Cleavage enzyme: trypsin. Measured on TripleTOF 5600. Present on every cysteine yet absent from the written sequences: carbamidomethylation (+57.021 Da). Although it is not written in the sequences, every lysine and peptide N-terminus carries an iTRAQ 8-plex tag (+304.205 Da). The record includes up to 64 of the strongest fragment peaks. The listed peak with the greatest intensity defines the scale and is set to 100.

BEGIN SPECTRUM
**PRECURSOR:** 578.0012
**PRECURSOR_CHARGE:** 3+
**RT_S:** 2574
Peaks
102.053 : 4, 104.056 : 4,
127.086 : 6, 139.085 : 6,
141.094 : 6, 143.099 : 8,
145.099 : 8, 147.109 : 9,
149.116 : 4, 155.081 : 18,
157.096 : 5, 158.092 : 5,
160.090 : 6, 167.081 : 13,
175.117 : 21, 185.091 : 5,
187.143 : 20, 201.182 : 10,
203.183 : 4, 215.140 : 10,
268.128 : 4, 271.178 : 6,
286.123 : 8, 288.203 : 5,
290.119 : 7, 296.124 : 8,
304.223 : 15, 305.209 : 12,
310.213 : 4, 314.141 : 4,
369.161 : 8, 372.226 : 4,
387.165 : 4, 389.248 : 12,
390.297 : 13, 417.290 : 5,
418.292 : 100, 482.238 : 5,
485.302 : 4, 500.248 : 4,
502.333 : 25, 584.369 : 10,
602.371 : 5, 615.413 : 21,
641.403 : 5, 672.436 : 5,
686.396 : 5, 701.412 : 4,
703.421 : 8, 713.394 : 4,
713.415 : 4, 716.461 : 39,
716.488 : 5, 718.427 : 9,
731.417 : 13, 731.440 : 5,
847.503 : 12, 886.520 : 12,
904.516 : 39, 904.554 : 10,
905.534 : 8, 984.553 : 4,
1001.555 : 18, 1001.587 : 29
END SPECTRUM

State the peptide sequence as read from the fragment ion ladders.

A neutral mass of 1730.982 Da follows from the precursor at m/z 578.0012 with charge 3+.

The y ladder begins at 19.018 (water plus a proton) and is read from the C-terminus:
y1 175.117: +156.099 = R
y2 288.203: +113.086 = L/I
y3 389.248: +101.045 = T
y4 502.333: +113.085 = L/I
y5 615.413: +113.080 = L/I
y6 716.461: +101.048 = T
y7 847.503: +131.042 = M
y8 904.516: +57.013 = G
y9 1001.587: +97.071 = P
Step from the last y ion to MH+: 730.40 = residues not identified by this step

b ions read from the N-terminal end; the starting point is a proton (1.007):
b1 418.292: +417.285 = L/I with the terminal +304.21
b3 602.371: +184.079 = a gap consistent with P + S
b4 731.417: +129.046 = E

The steps fix L<gap 184.079>EPGMTLLTLR, where a mass stands for residues that they leave open. Leu and Ile weigh the same, so both are written L.

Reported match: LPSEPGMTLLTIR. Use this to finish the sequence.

The gap of 184.079 is PS, calculated 184.085.
The whole peptide comes to 1730.991 Da, against 1730.982 measured.

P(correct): 99%
Annotation:
E immonium	102.053
M immonium	104.056
internal PG-CO	127.086
internal PG	155.081
internal PS-CO	157.096
y1-NH3	158.092
internal PS-H2O	167.081
y1	175.117
internal PS	185.091
y2-NH3	271.178
y2	288.203
intact tag	305.209
y3-NH3	372.226
internal PGMT	387.165
y3	389.248
a1	390.297
b1	418.292
y4-NH3	485.302
internal PGMTL	500.248
y4	502.333
b3-H2O	584.369
b3	602.371
y5	615.413
a4	703.421
b4-H2O	713.415
y6	716.461
b4	731.417
y7	847.503
y8-H2O	886.520
y8	904.516
y9-NH3	984.553
y9	1001.587